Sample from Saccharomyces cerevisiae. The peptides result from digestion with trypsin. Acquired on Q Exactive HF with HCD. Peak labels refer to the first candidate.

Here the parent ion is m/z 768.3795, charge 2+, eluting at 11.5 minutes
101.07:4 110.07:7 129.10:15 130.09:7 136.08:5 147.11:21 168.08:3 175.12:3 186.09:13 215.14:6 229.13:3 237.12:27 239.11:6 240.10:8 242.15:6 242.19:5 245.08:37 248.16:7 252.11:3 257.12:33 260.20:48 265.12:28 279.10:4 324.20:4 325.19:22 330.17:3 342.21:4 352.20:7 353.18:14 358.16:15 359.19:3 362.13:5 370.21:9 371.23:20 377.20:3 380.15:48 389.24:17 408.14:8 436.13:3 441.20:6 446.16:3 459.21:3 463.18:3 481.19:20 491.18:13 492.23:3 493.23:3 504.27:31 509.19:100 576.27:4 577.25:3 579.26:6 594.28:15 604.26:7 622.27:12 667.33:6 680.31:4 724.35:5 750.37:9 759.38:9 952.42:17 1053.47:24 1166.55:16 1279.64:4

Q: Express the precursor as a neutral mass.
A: It is 1534.744 Da, since (m/z − 1.00728) × 2 gives that value.

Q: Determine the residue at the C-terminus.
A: The residue is lysine (K).

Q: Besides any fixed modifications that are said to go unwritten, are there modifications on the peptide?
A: No.

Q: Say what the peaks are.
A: 147.11 is y1 | 248.16 is y2 | 377.20 is y3 | 492.23 is y4 | 579.26 is y5 | 680.31 is y6 | 952.42 is y9 | 1053.47 is y10 | 1166.55 is y11 | 1279.64 is y12 | 186.09 is b2 | 257.12 is b3 | 370.21 is b4 | 129.10 is y1-18 | 130.09 is y1-17 | 359.19 is y3-18 | 667.33 is y13-17(2+) | 168.08 is b2-18 | 239.11 is b3-18 | 240.10 is b3-17 | 352.20 is b4-18 | 353.18 is b4-17 | 101.07 is a1 | 229.13 is a3 | 342.21 is a4 | 759.38 is precursor-18(2+) | 242.15 is int. GAI

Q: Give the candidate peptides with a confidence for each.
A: QGAILTGQSTSDETK (99%)

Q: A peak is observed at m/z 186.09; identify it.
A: Assignment for m/z 186.09: b2, i.e. the first 2 residues (QG), charge 1+.

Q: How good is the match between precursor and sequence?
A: Calculation gives m/z 768.3810, hence an error of -2.0 ppm.

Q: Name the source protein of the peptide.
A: Ribosome-associated molecular chaperone SSB2 (SSB2, P40150), residues 379 to 393 (shared; other genes: 1).